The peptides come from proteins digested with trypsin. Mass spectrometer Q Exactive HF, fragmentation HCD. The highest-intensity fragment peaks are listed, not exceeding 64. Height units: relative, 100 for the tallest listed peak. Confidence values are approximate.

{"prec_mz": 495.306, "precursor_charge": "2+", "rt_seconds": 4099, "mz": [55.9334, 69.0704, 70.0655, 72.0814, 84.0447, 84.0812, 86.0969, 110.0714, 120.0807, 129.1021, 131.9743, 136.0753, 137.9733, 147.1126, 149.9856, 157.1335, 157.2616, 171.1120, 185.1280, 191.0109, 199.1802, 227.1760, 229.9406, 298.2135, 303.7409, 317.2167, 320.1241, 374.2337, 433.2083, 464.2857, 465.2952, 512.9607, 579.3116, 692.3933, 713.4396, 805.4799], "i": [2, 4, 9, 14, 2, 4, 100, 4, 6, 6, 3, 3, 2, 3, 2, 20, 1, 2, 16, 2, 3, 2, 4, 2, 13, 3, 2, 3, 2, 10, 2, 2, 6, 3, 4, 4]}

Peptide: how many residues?
Number of residues: 9.

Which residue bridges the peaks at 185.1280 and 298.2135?
The spacing comes out at 113.0855. That corresponds to leucine or isoleucine (L/I), residue mass 113.0841.

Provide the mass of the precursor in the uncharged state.
Computed: 988.597 Da. Method: (m/z − 1.00728) × 2.

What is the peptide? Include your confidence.
IALLDFGLK (confident, 99%)

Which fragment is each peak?
m/z 86.10: immonium L/I
m/z 157.13: a2
m/z 185.13: b2
m/z 464.29: y4
m/z 129.10: y1-18
m/z 120.08: immonium F
m/z 579.31: y5
m/z 84.08: immonium K-17
m/z 805.48: y7
m/z 692.39: y6
m/z 147.11: y1
m/z 317.22: y3
m/z 199.18: internal LL-28
m/z 433.21: internal LDFG
m/z 298.21: b3
m/z 171.11: internal GL
m/z 320.12: internal DFG
m/z 227.18: internal LL

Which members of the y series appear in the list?
y1, y3, y4, y5, y6 and y7.